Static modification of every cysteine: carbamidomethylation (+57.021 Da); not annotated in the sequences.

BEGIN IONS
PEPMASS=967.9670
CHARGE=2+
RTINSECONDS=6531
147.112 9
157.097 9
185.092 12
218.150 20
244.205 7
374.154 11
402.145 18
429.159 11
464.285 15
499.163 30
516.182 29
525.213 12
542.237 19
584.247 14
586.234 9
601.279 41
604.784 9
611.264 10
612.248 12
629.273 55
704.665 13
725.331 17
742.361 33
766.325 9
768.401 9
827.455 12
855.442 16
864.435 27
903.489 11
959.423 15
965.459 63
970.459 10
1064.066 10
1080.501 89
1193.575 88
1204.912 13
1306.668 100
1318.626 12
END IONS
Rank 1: SPGCNILIDTGNGGDFVAK
Reliability: 99%
PTMs: only the fixed ones
Elemental formula: C82H131N23O29S
Calculated monoisotopic mass: 1933.9204 Da
Intensity explained: 80%
Bond coverage: 11 of 18
Observed mass: 1933.919 Da
Order not fixed by the main ion series: S1-P2, G3-C4, G11-D15, F16-V17
Assignments:
* 147.112 = y1
* 157.097 = a2
* 185.092 = b2
* 218.150 = y2
* 402.145 = b4
* 464.285 = y4
* 499.163 = b5-NH3
* 516.182 = b5
* 542.237 = internal-PGCNI
* 601.279 = a6
* 611.264 = b6-H2O
* 612.248 = b6-NH3
* 629.273 = b6
* 725.331 = b7-NH3
* 742.361 = b7
* 855.442 = b8
* 864.435 = y9
* 965.459 = y10
* 970.459 = b9
* 1080.501 = y11
* 1193.575 = y12
* 1306.668 = y13

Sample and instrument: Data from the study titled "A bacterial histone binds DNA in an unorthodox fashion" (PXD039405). Proteolytic enzyme: trypsin. The data were collected using HCD fragmentation.